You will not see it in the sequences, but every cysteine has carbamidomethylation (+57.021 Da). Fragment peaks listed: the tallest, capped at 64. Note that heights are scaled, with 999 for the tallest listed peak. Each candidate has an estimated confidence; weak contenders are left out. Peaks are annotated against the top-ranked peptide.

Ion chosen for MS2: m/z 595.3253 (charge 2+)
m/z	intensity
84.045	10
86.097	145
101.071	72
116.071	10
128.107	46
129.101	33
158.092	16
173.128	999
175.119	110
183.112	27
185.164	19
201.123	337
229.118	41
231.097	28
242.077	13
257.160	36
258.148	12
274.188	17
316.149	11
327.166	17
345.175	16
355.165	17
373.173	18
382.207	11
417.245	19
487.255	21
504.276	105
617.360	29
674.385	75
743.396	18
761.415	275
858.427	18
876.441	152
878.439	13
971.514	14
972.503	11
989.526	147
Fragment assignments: 175.119: y1, 274.188: y2, 417.245: y3, 504.276: y4, 617.360: y5, 674.385: y6, 761.415: y7, 876.441: y8, 989.526: y9, 201.123: b2, 158.092: y1-NH3, 257.160: y2-NH3, 487.255: y4-NH3, 858.427: y8-H2O, 971.514: y9-H2O, 972.503: y9-NH3, 183.112: b2-H2O, 173.128: a2, 229.118: internal LD, 231.097: internal SE[Methyl], 316.149: internal LDS, 345.175: internal SGIS, 373.173: internal LDSG, 86.097: immonium L/I
Matches: {"TVLDSGISE[Methyl]VR": 0.90}
PTMs: methylation on E9
Precursor error: +0.9 ppm
Intensity explained: 90%
Bonds covered: 9 of 10
Precursor neutral mass: 1188.636 Da
Order not shown by the fragments: T1-V2

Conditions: The origin of the sample is Mus musculus. The sample: strain: C57BL/6J; material: retina; extract: global proteome (no glycan enrichment). Peptides were generated by digestion with trypsin. Spectra were recorded on LTQ Orbitrap Velos using HCD fragmentation.